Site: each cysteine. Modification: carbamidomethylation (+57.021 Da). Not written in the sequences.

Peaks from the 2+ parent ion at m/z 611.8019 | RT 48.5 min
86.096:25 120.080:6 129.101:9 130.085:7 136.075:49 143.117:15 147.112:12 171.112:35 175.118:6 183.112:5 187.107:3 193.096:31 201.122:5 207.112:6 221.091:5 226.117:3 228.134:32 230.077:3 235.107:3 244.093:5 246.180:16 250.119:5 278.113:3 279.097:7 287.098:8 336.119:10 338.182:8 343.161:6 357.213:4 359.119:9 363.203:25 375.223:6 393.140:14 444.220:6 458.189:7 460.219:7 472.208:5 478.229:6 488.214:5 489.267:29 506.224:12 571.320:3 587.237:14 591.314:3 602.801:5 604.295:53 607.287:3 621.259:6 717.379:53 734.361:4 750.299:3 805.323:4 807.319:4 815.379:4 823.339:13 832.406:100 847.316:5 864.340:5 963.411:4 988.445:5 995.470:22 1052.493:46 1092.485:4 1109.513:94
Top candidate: LGGYDIDNEVK (almost certain, 99%)
PTMs: none | Chemical formula: C53H83N13O20 | Theoretical neutral mass: 1221.5877 Da | Error: +1.2 ppm | Backbone bonds with an ion: 10 of 10 | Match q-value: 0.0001 | Source protein: VDE lipocalin domain-containing protein (KIW84_071368, A0A9D4VIM2) | Protein positions: 185-195 | Species: Pisum sativum | Residues the ladder does not order: none
Peak labels: y(1) = 147.112, y(2) = 246.180, y(3) = 375.223, y(4) = 489.267, y(5) = 604.295, y(6) = 717.379, y(7) = 832.406, y(8) = 995.470, y(9) = 1052.493, y(10) = 1109.513, b(2) = 171.112, b(3) = 228.134, b(5) = 506.224, y(1)-H2O = 129.101, y(1)-NH3 = 130.085, y(3)-H2O = 357.213, y(7)-NH3 = 815.379, y(10)-NH3 = 1092.485, b(5)-H2O = 488.214, a(2) = 143.117, a(5) = 478.229, p-H2O 2+ = 602.801, internal GY-CO = 193.096, internal GY = 221.091, internal DN = 230.077, internal NE = 244.093, internal GGY = 278.113, internal YD = 279.097, internal GYD = 336.119, internal IDN = 343.161, internal DNE = 359.119, internal GGYD = 393.140, internal DIDN = 458.189, internal IDNE = 472.208, immonium L/I = 86.096, immonium Y = 136.075

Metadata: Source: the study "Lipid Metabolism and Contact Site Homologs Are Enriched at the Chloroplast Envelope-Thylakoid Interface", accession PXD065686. Species sampled: Lathyrus oleraceus. Conditions of this sample: material: chloroplast membrane fraction; extract: sucrose gradient membrane fraction, in-gel tryptic digest. Peptides were produced with trypsin as the protease. These spectra were measured on Orbitrap Eclipse.